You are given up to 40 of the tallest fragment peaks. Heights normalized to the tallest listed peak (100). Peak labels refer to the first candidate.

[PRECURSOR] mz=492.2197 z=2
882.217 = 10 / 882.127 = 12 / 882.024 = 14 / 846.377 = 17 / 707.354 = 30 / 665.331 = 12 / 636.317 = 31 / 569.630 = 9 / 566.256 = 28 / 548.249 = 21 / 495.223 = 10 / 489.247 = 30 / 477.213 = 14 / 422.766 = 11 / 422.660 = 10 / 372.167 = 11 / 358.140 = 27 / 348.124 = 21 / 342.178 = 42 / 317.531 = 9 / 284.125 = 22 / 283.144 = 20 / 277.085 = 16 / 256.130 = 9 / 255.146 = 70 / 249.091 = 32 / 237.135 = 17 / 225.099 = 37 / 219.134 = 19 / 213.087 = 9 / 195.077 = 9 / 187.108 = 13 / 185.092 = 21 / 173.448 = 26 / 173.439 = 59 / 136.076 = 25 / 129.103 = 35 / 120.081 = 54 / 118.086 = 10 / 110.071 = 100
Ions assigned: immonium H = 110.071, y2+ = 255.146, immonium F = 120.081, y3+ = 342.178, internal-SH = 225.099, a2+ = 249.091, y5+ = 636.317, y6+ = 707.354, y4+ = 489.247, b3-CH4SO+ = 284.125, b3+ = 348.124, y2-H2O+ = 237.135, b2+ = 277.085, internal-FSH = 372.167, y1+ = 118.086, internal-EAFF = 495.223, b2-CH4SO+ = 213.087
Best match: M(ox)EAFFSHV, probability 0.99
Elemental formula: C45H62N10O13S
Explained intensity: 56%
Neutral mass: 982.425 Da

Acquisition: Derived from Homo sapiens. Sample preparation did not include digestion with a protease. Mass spectrometer: Orbitrap Fusion.